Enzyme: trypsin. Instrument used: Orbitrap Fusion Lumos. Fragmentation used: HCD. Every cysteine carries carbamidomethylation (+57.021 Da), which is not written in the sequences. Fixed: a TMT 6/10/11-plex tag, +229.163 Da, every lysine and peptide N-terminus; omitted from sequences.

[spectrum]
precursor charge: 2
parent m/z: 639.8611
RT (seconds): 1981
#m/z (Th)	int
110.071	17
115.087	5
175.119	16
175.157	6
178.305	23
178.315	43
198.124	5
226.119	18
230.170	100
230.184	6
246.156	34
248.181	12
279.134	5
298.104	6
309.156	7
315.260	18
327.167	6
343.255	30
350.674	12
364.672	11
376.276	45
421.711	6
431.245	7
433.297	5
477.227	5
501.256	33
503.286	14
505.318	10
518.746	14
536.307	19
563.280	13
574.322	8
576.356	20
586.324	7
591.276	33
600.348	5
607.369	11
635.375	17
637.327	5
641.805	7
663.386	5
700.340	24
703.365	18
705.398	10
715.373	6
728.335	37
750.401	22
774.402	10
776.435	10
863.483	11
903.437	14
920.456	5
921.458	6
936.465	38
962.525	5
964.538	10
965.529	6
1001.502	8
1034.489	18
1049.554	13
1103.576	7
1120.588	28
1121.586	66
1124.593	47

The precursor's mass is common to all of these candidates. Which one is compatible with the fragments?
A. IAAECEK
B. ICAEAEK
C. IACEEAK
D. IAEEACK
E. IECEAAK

ICAEAEK, listed as B.

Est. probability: 99%
Fragment assignments: 376.276 (y1+), 505.318 (y2+), 576.356 (y3+), 705.398 (y4+), 776.435 (y5+), 936.465 (y6+), 343.255 (b1+), 503.286 (b2+), 574.322 (b3+), 703.365 (b4+), 774.402 (b5+), 903.437 (b6+), 315.260 (a1+), 230.170 (tag ion)